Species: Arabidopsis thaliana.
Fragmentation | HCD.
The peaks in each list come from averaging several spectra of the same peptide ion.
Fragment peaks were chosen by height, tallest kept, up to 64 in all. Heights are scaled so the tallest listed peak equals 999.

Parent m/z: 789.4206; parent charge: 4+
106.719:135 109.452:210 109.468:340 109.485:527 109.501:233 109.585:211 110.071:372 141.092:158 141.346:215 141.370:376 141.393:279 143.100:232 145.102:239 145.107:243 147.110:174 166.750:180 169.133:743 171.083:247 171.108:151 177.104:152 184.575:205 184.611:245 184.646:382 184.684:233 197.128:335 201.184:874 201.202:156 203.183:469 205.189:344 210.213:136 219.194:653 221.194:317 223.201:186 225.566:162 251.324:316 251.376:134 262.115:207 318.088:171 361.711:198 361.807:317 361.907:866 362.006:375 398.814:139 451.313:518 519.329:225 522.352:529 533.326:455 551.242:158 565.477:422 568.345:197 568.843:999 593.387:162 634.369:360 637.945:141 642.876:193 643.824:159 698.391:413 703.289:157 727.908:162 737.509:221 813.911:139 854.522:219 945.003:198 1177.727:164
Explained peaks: 451.313 = y1; 522.352 = y2; 533.326 = b4++; 568.843 = b5++; 593.387 = y3; 634.369 = b6++; 698.391 = b7++; 737.509 = b1
Peptide call: (+304.21)-K(+304.21)AQEAMQSSGFDSEPVFNAAK(+304.21)
Posterior probability: 99%
Formula: C117[13C]21H220N35[15N]3O43S
Calculated mass: 3153.6533 Da
Matched intensity: 19%
Bonds covered: 8 of 20
Source protein: Calcium sensing receptor, chloroplastic (CAS, Q9FN48)
Protein positions: 134-154
Protein's organism: Arabidopsis thaliana
Order not shown by the fragments: A2-E4, S8-N18